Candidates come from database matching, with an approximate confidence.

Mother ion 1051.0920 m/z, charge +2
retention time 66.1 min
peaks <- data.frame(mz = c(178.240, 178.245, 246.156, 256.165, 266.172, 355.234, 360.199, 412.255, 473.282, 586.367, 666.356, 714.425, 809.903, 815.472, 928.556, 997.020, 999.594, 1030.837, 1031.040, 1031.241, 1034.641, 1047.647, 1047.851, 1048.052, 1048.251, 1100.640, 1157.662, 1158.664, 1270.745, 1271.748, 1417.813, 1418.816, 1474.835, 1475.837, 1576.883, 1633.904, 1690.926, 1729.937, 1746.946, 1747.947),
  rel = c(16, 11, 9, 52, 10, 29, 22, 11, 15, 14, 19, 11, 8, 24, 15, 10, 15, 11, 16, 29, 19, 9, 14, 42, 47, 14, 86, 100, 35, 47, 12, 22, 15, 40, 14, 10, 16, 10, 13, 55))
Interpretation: (carb)-VLVGGGTGFIGTALTQLLNAR
Confidence in the match: 0.85
Next best: another sequence or form 0.15
Modified residues: carbamylation on the N-terminus
Monoisotopic mass: 2100.1691 Da
Intensity explained: 58%
Bonds covered: 16 of 20
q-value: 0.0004
Protein match: Epimerase family protein SDR39U1 (SDR39U1, Q9NRG7)
Protein positions: 3-23
Protein's organism: Homo sapiens
Measured neutral mass: 2100.169 Da
Fragment assignments: y2 = 246.156, y3 = 360.199, y4 = 473.282, y5 = 586.367, y6 = 714.425, y7 = 815.472, y8 = 928.556, y9 = 999.594, y10 = 1100.640, y11 = 1157.662, y12 = 1270.745, y13 = 1417.813, y14 = 1474.835, y18 = 1746.946, b2 = 256.165, b3 = 355.234, b4 = 412.255, b8-H2O = 666.356, y11 isotope = 1158.664, y12 isotope = 1271.748

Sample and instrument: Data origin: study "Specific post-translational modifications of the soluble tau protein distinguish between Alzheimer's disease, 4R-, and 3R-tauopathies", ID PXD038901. The sample derives from Homo sapiens. Conditions of this sample: material: post mortem brain cortex. Protein cleavage by trypsin. Run on Orbitrap Fusion Lumos, fragmented with HCD.